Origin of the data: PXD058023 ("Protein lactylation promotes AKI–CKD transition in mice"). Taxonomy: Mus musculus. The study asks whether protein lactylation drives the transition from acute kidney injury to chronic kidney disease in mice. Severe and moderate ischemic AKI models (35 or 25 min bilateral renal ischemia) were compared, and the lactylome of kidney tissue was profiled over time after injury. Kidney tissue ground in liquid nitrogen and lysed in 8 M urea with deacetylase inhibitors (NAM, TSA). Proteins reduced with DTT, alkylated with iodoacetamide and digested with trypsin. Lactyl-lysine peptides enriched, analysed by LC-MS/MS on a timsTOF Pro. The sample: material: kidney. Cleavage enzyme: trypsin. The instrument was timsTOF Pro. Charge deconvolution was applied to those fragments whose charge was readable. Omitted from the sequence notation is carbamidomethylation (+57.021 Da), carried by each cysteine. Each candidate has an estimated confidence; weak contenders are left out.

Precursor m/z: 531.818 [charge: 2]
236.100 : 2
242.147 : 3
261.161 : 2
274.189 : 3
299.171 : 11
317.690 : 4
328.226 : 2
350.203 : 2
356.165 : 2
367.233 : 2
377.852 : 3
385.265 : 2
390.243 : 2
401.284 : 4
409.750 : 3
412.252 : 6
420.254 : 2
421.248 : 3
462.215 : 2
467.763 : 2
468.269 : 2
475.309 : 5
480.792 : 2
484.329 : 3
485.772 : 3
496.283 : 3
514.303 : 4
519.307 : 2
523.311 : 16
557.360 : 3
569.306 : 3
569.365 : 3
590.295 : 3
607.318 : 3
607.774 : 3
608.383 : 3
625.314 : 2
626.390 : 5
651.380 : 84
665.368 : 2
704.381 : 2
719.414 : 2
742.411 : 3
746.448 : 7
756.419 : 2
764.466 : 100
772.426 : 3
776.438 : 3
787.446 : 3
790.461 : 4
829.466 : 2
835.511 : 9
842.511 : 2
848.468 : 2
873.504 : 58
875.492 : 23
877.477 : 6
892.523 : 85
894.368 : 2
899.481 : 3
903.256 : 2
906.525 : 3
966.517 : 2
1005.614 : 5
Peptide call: GLQIK(hib)YVR, probability 90%
Elemental formula: C49H83N13O13; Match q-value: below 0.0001; Protein: Selenoprotein F (Selenof, Q9ERR7); Residues: 115-122; Taxon: Mus musculus
Interpreted peaks: 764.466 = y5; 892.523 = y6; 651.380 = y4; 875.492 = y6-NH3; 523.311 = p-NH3++; 299.171 = b3; 412.252 = b4; 626.390 = b5; 1005.614 = y7; 772.426 = b6-NH3; 608.383 = b5-H2O; 569.365 = internal-LQIK(hib); 274.189 = y2; 328.226 = internal-IK(hib)